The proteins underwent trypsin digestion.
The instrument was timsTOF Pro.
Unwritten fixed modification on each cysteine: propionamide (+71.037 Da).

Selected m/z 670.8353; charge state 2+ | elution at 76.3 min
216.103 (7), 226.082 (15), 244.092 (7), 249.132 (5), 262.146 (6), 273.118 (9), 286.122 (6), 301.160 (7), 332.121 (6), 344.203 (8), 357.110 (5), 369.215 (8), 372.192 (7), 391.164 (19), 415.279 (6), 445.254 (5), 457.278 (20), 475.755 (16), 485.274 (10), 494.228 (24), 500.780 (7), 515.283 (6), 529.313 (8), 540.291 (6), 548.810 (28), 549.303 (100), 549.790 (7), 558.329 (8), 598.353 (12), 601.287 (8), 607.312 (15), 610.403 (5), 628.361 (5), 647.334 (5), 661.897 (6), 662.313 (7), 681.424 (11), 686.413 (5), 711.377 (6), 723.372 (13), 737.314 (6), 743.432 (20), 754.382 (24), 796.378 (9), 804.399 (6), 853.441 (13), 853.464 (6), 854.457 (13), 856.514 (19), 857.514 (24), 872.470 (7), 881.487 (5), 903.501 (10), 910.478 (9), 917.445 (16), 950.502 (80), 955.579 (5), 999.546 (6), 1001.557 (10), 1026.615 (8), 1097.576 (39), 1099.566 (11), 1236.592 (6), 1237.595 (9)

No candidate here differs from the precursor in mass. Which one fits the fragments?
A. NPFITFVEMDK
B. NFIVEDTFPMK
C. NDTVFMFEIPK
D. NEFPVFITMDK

D, peptide NEFPVFITMDK. b and y ion matches: 0 for A, 0 for B, 0 for C and 8 for D.

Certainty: 0.99
Identified fragments:
226.082 b2-H2O
244.092 b2
391.164 b3
457.278 int(PVFI)
475.755 y8(2+)
494.228 y4
558.329 int(PVFIT)
607.312 y5
662.313 precursor-NH3(2+)
754.382 y6
950.502 y8
1097.576 y9